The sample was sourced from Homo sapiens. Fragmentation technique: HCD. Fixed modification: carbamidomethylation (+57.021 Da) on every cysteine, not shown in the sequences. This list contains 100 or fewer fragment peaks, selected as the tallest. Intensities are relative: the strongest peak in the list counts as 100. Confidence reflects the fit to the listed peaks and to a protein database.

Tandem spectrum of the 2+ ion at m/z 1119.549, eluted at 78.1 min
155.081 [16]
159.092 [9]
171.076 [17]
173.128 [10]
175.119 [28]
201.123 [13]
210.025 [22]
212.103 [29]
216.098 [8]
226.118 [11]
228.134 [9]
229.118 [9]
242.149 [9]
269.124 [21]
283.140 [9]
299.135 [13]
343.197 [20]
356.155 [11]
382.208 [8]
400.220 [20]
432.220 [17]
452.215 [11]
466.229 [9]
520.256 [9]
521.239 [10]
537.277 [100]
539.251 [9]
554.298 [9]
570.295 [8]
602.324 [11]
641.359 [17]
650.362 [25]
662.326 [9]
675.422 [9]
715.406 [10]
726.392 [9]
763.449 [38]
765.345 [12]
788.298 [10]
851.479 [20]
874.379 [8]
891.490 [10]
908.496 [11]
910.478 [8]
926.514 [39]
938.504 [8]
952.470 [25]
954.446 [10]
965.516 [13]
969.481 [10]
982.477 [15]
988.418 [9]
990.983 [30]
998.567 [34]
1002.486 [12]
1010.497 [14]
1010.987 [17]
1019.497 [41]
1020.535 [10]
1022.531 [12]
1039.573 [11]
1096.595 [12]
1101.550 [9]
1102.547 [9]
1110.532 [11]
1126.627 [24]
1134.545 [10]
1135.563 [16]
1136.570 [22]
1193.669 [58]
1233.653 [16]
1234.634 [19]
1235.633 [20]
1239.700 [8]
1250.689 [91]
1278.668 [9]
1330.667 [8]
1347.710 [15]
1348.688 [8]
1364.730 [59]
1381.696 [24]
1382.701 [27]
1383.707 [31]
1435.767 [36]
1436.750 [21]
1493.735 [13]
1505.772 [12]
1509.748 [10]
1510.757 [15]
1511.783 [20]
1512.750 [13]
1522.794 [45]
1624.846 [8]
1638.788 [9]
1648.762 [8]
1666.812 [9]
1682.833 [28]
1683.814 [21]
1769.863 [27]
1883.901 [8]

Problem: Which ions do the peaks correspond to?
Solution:
  155.081 internal GP
  173.128 a2
  201.123 b2
  212.103 internal PN
  228.134 y2-18
  229.118 y2-17
  269.124 internal GPN
  299.135 internal PNS
  343.197 y3
  356.155 internal GPNS
  382.208 y4-18
  400.220 y4
  452.215 b5-17
  520.256 y5-17
  537.277 y5
  539.251 b6-17
  650.362 y6
  763.449 y7
  874.379 b9
  926.514 y8
  982.477 y19-17^2+
  988.418 b10
  990.983 y19^2+
  1010.497 y20-18^2+
  1010.987 y20-17^2+
  1019.497 y20^2+
  1110.532 precursor-18^2+
  1193.669 y11
  1233.653 y12-17
  1250.689 y12
  1347.710 y13-17
  1364.730 y13
  1435.767 y14
  1505.772 y15-17
  1522.794 y15
  1682.833 y16
  1683.814 b17-18
  1769.863 y17
  1883.901 y18

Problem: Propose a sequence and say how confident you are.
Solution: SLGPNSCSANGPGLYLIHGPNL
Chance of being right: 99%
Not ruled out: none close

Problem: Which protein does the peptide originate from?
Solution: Hemopexin (HPX, P02790), residues 412 to 433.

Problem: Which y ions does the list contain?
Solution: y3, y4, y5, y6, y7, y8, y11, y12, y13, y14, y15, y16, y17, y18, y19 and y20.

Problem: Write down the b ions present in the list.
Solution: b2, b9 and b10.

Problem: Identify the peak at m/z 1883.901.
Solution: At m/z 1883.901: y18, corresponding to the last 18 residues (NSCSANGPGLYLIHGPNL), charge 1+.